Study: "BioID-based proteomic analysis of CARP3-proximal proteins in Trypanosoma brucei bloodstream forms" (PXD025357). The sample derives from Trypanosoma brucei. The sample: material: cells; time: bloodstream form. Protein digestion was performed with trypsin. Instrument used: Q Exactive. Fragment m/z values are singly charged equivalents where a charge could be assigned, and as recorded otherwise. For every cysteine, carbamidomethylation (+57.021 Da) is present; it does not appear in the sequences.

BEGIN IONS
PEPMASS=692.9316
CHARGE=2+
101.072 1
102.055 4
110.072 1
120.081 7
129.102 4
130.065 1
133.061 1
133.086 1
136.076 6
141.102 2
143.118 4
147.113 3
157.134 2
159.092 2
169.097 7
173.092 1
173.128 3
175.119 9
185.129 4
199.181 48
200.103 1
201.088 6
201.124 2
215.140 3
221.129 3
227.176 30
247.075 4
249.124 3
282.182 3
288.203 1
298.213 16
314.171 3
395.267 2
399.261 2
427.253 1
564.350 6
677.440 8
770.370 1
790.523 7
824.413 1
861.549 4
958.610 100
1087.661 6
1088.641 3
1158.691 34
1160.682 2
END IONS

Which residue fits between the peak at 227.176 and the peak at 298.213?
Taking the difference yields 71.037, in agreement with alanine (A), residue mass 71.037.

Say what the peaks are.
imm. E (102.06), imm. Y (136.08), internal-PA-CO (141.10), internal-IA-CO (157.13), internal-PA (169.10), internal-AE-CO (173.09), y1 (175.12), internal-IA (185.13), a2 (199.18), internal-AE (201.09), b2 (227.18), internal-PAL (282.18), y2 (288.20), b3 (298.21), internal-IAE (314.17), internal-PALL (395.27), a4 (399.26), b4 (427.25), y4 (564.35), y5 (677.44), y6 (790.52), y7 (861.55), y8 (958.61), y9 (1087.66), y10 (1158.69)

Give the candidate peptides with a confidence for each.
LIAEPALLYLLR 0.99

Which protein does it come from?
Mov34/MPN/PAD-1 metallopeptidase, putative (Tb09.160.0580, Q38FY1), residues 246 to 257.

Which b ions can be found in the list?
b2, b3 and b4.